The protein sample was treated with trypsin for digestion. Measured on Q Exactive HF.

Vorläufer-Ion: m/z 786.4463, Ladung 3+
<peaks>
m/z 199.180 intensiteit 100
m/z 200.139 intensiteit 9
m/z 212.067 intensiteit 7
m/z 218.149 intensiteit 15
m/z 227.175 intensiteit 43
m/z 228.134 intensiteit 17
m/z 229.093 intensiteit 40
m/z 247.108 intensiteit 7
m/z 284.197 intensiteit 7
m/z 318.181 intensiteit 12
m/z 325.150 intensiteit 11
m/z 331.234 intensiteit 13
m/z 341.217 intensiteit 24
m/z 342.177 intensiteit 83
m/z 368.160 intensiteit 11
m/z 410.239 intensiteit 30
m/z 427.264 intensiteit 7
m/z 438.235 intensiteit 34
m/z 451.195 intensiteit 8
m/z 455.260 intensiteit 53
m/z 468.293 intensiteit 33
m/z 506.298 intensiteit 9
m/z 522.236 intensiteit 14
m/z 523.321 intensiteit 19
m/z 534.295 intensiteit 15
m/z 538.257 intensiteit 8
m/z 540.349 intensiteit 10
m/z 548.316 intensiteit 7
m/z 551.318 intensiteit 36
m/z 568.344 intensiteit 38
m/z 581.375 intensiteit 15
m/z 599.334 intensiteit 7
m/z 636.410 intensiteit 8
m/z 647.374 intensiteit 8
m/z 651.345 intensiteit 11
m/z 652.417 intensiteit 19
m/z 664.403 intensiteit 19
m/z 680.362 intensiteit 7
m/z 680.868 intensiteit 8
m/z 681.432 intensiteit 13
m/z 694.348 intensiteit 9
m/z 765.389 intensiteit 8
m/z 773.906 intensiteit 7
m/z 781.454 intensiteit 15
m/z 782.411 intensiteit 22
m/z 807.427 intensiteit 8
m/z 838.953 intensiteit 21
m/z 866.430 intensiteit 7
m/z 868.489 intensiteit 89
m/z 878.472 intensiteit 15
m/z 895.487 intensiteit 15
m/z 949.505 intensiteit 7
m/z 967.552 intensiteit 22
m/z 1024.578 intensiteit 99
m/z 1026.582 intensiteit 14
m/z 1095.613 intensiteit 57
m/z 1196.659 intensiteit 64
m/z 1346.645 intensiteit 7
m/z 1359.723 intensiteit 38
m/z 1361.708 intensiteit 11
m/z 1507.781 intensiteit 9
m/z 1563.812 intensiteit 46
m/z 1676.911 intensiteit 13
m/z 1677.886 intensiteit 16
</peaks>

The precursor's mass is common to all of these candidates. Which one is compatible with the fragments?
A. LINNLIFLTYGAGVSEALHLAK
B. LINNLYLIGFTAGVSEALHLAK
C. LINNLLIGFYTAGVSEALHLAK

The answer is C.

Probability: 99%
Peaks accounted for: 218.149 y2; 331.234 y3; 468.293 y4; 581.375 y5; 652.417 y6; 781.454 y7; 868.489 y8; 967.552 y9; 1024.578 y10; 1095.613 y11; 548.316 y11^2+; 1196.659 y12; 1359.723 y13; 680.362 y13^2+; 1563.812 y15; 782.411 y15^2+; 1676.911 y16; 838.953 y16^2+; 895.487 y17^2+; 227.175 b2; 341.217 b3; 455.260 b4; 568.344 b5; 681.432 b6; 200.139 y2-18; 438.235 b4-17; 551.318 b5-17; 664.403 b6-17; 199.180 a2; 427.264 a4; 540.349 a5; 228.134 int. IN; 229.093 int. NN; 284.197 int. LIG; 318.181 int. IGF; 342.177 int. INN; 368.160 int. GFY; 680.868 y13^2+ 13C